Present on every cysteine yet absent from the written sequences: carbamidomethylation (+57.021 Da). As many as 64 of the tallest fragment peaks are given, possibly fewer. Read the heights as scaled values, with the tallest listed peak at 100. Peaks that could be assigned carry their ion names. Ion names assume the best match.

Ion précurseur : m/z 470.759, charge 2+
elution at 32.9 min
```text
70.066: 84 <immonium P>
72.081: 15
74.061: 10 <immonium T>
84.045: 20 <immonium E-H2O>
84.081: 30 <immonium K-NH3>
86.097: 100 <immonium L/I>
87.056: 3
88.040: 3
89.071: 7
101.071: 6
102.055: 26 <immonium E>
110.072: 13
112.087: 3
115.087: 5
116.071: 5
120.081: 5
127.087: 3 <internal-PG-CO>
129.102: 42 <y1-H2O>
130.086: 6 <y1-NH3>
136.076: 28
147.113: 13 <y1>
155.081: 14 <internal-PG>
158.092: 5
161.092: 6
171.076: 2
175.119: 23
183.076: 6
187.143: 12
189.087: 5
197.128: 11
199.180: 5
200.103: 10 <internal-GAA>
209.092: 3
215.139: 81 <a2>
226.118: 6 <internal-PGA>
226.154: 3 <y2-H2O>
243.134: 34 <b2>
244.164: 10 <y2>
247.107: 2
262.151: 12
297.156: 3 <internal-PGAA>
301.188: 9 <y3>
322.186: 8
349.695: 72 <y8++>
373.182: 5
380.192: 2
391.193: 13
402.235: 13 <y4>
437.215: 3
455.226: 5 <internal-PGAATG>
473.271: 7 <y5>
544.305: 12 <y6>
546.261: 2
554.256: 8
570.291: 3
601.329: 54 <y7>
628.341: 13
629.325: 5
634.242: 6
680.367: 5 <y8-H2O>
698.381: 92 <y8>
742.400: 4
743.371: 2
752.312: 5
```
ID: LEPGAATGPK
Probability: 0.99
Not ruled out: none found
Modifications: none
Elemental formula: C41H69N11O14
Backbone bonds with an ion: 8 of 9
Precursor neutral mass: 939.503 Da
Stretches of unproven order: L1-E2

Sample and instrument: The sample was obtained from Mus musculus. Experimental condition: material: whole brain lysate immunoprecipitate; treatment: anti-Gαo IP, GDP; dose: 100 µM nucleotide; extract: gel plug in-gel tryptic digest. Protease: trypsin. These spectra were measured on Q Exactive Plus.